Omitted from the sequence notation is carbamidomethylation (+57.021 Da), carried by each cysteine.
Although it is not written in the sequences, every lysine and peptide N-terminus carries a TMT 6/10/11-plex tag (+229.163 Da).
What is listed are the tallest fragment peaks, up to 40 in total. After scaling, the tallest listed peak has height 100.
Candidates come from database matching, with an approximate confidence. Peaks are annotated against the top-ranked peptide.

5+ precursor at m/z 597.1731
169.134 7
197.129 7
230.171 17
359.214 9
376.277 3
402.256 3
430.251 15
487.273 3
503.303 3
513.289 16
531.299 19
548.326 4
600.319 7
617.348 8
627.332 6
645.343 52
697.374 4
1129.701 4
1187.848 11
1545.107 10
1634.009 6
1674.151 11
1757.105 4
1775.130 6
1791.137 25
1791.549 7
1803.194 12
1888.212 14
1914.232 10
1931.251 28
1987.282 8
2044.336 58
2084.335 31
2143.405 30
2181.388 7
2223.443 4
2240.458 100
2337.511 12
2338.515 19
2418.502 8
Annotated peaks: 376.28 (y1); 1187.85 (y4); 1545.11 (y5); 1674.15 (y6); 1803.19 (y7); 1931.25 (y8); 2044.34 (y9); 2143.41 (y10); 2240.46 (y11); 2337.51 (y12); 359.21 (b1); 430.25 (b2); 531.30 (b3); 645.34 (b4); 1914.23 (y8-NH3); 2223.44 (y11-NH3); 513.29 (b3-H2O); 627.33 (b4-H2O); 402.26 (a2); 503.30 (a3); 617.35 (a4); 169.13 (int. PV-CO); 197.13 (int. PV); 230.17 (intact tag); 2338.52 (y12+i)
Possible sequences:
* EATNPPVIQEEKPKKK	0.99
Modified residues: only the fixed ones; Formula: C121[13C]20H238N27[15N]5O36; Monoisotopic mass: 2980.8299 Da; Backbone bonds with an ion: 13 of 15; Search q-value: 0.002; From protein: Protein disulfide-isomerase A3 (PDIA3, P30101)

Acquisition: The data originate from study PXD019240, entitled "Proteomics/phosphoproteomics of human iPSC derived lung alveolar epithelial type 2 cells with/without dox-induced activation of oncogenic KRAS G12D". The sample originates from Homo sapiens. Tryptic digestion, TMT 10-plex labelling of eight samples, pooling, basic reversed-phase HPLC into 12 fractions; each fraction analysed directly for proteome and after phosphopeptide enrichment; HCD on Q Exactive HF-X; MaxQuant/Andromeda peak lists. The digesting enzyme was trypsin. Source instrument: Q Exactive HF-X. Multiply charged fragments may be listed at their singly charged m/z, since the data were charge-deconvoluted.